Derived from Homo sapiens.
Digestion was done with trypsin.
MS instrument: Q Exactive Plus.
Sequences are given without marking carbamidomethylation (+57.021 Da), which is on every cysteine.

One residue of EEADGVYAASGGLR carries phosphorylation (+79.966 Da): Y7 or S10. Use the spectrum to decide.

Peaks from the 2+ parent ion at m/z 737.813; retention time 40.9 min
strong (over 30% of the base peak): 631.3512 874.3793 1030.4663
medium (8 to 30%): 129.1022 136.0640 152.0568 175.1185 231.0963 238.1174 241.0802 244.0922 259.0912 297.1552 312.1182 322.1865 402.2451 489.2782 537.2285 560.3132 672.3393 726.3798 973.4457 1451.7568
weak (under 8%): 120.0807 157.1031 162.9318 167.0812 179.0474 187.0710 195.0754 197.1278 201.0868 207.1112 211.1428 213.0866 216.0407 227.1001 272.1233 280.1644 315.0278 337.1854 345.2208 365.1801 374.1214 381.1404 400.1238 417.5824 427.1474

Placement on Y7 fits y5 at 489.2782, y6 at 560.3132 and y7 at 631.3512; placement on S10 does not. Y7 carries the modification: EEADGVY[Phospho]AASGGLR.

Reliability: firm
Matched peaks: y1 (175.1185); int. AD (187.0710); int. EA (201.0868); imm Y(ph) (216.0407); a2 (231.0963); b2-H2O (241.0802); int. ADG (244.0922); b2 (259.0912); int. DGV (272.1233); b3-H2O (312.1182); y3 (345.2208); int. GVY[Phospho] (400.1238); y4 (402.2451); b4-H2O (427.1474); y5 (489.2782); y6 (560.3132); y7 (631.3512); y8 (874.3793); y9 (973.4457); y10 (1030.4663)